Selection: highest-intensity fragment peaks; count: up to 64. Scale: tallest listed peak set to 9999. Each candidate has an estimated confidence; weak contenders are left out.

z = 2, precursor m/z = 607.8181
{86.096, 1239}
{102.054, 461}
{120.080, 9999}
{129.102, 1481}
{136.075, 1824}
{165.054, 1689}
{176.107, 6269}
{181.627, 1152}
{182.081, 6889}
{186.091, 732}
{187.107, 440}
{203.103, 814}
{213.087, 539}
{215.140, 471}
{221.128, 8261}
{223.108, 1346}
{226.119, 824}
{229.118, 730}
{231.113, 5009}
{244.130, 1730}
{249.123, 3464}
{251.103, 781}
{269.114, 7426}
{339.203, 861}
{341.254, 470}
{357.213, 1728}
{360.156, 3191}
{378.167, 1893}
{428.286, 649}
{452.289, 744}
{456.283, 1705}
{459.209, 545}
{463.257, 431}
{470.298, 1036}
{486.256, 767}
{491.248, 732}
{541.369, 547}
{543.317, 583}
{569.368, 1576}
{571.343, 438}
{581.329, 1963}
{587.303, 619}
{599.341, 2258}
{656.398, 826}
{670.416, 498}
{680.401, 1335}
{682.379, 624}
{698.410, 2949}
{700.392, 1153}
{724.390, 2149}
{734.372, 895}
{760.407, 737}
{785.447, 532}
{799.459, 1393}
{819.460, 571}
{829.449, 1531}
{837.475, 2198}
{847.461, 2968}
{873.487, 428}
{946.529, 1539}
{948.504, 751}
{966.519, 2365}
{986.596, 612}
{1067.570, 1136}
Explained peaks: imm(L/I) = 86.10; imm(E) = 102.05; imm(F) = 120.08; imm(Y) = 136.08; y1 = 182.08; int. VS = 187.11; a2 = 221.13; int. ID = 229.12; b2-H2O = 231.11; int. DK = 244.13; b2 = 249.12; y2-H2O = 251.10; y2 = 269.11; int. KLV = 341.25; int. IDK = 357.21; b3-H2O = 360.16; b3 = 378.17; int. KLVS = 428.29; int. DKLV = 456.28; int. TEID = 459.21; y4-H2O = 463.26; int. IDKL = 470.30; int. EIDK = 486.26; b4 = 491.25; y6 = 724.39; b6 = 734.37; y7-H2O = 819.46; b7-H2O = 829.45; y7 = 837.48; b7 = 847.46; b8 = 946.53; y8-H2O = 948.50; y8 = 966.52; y9 = 1067.57
What it could be:
  FTEIDKLVSY (prob. 99%)
Mods: none
Chemical formula: C57H87N11O18
Monoisotopic mass: 1213.6231 Da
Precursor mass error: -1.2 ppm
Precursor neutral mass: 1213.622 Da
Residues whose order the peaks leave open: D5-K6

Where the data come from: Sample origin: Arabidopsis thaliana. Experimental condition: genotype: DCS1 overexpression (YFP tag); treatment: immunoprecipitation bait DCS1 (YFP tag). Proteins were subjected to digestion with trypsin. Data were collected with HCD fragmentation on Orbitrap Fusion.